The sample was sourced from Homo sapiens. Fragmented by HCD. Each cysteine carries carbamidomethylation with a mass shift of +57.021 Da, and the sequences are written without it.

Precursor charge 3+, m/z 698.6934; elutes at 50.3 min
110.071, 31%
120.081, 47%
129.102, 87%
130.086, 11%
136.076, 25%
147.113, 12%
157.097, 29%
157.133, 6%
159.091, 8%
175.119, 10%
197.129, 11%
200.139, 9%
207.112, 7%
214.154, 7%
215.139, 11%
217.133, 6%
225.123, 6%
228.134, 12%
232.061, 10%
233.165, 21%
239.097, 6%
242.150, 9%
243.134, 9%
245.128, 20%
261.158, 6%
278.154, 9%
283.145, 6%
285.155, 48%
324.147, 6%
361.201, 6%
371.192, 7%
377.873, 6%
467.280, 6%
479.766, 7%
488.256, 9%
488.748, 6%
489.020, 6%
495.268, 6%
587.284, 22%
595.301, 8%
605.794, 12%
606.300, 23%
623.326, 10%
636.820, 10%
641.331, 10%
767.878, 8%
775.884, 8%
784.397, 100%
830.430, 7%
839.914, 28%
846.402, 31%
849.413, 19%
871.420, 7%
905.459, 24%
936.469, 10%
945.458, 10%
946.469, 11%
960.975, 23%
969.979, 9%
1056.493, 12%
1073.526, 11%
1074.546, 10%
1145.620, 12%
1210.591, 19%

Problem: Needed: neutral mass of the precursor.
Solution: From (m/z − 1.00728) × 3 we get 2093.058 Da.

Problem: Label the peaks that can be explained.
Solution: y1 +K 147.11, y2 +M 278.15, y5 +MSV 595.30, y8 +GGH 846.40, y9 +V 945.46, y10 +Q 1073.53, y11 +H 1210.59, y11²⁺ 605.79, y14²⁺ +PFL 784.40, y16²⁺ +LE 905.46, b2 +GV 157.10, b3 +Q 285.16, y1-NH3 130.09, y10-NH3 1056.49, y14-NH3²⁺ 775.88, y15-H2O²⁺ 839.91, y17-NH3²⁺ 960.98, a2 129.10, int VQ-CO 200.14, int QL-CO 214.15, int LE-CO 215.14, int PF-CO 217.13, int LE-H2O 225.12, int VQ 228.13, int FL-CO 233.17, int QL 242.15, int LE 243.13, int PF 245.13, int FL 261.16, int QLE 371.19, int PFLH 495.27, int PFLHQ 623.33, immonium H 110.07, immonium F 120.08, y9 iso1 946.47

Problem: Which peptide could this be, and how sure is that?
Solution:
#1 GVQLEPFLHQVGGHMSVMK | confident

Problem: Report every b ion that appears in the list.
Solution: b2 and b3.

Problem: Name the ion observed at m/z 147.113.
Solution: Ion y1 is the peak at m/z 147.113: the last residue (K), charge 1+.

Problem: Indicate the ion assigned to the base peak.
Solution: The ion y14²⁺ accounts for m/z 784.397: the last 14 residues (PFLHQVGGHMSVMK), charge 2+.